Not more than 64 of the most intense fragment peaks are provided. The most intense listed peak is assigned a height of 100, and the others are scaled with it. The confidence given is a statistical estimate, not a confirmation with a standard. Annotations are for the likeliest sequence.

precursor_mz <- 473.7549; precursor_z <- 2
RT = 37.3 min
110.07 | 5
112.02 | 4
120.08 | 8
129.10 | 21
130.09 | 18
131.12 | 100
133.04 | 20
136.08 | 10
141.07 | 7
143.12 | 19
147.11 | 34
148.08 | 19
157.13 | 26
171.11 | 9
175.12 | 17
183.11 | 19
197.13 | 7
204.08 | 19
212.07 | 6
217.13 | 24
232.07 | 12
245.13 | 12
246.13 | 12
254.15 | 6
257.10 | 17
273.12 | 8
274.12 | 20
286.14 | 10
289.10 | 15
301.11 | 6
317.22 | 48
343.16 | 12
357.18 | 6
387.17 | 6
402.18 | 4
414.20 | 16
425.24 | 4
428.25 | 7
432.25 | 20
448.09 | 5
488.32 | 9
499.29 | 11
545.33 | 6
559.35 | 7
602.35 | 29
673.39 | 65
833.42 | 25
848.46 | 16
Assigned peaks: {"147.11": "y1", "317.22": "y3", "432.25": "y4", "545.33": "y5", "602.35": "y6", "673.39": "y7", "833.42": "y8", "274.12": "b2", "402.18": "b4", "129.10": "y1-H2O", "130.09": "y1-NH3", "246.13": "a2", "286.14": "internal-GID", "289.10": "internal-C(cam)AG", "343.16": "internal-GIDG", "357.18": "internal-AGID", "133.04": "C(cam) immonium"}
Match: LC(cam)AGIDGIK
Confidence in the match: almost certain, 99%
Chemical formula: C40H71N11O13S; Calculated monoisotopic mass: 945.4954 Da; Precursor error: -0.1 ppm; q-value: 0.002

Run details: The sample was obtained from Synechococcus elongatus PCC 7942 = FACHB-805. Conditions of this sample: strain: PCC 7942; material: isolated thylakoid membranes; genotype: wild type; medium: BG11; treatment: growth light (40 µmol photons m-2 s-1); time: 14 days. Protease used: trypsin. The instrument in this experiment was Q Exactive.